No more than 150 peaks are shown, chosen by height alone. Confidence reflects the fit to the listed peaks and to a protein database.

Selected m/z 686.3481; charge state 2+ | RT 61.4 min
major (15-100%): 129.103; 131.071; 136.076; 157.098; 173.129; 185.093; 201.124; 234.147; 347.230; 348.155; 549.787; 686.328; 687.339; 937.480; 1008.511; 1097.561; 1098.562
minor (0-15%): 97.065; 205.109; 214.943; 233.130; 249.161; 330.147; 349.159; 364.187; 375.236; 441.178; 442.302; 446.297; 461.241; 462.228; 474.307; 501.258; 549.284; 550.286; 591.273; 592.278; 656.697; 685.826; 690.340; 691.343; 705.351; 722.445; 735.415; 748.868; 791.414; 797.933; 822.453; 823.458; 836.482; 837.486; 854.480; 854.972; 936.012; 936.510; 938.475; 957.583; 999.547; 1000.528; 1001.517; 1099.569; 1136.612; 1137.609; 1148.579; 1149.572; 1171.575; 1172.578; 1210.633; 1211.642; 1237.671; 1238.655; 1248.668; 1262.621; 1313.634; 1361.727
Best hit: SLYADSNFVSIR
Conf.: 0.99
Calculated mass: 1370.6830 Da
Precursor error: -1.0 ppm
Matched intensity: 28%
Bond coverage: 7 of 11
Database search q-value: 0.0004
Protein: RNA-splicing ligase RtcB homolog (RTCB, Q8IIU6)
Species: Plasmodium falciparum
Measured neutral mass: 1370.682 Da
Residues whose order the peaks leave open: S1-L2, N7-F8, S10-R12
Ions assigned: 375.236 is y3+, 474.307 is y4+, 735.415 is y6+, 822.453 is y7+, 937.480 is y8+, 1008.511 is y9+, 1171.575 is y10+, 201.124 is b2+, 364.187 is b3+, 173.129 is a2+, 136.076 is imm(Y), 823.458 is y7+ 13C, 938.475 is y8+ 13C, 1172.578 is y10+ 13C
Likely interfering peptide: VSESLSLKLPPNVVEESAR/3 at m/z 685.38, with 462.228 is y4+, 591.273 is y5+, 690.340 is y6+, 1097.561 is y10+

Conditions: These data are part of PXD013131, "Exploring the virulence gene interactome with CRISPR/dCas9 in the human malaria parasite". The sample was taken from Plasmodium falciparum 3D7. Sample details: strain: 3D7. Proteolysis: trypsin. MS instrument: Q Exactive HF-X | fragmentation: HCD.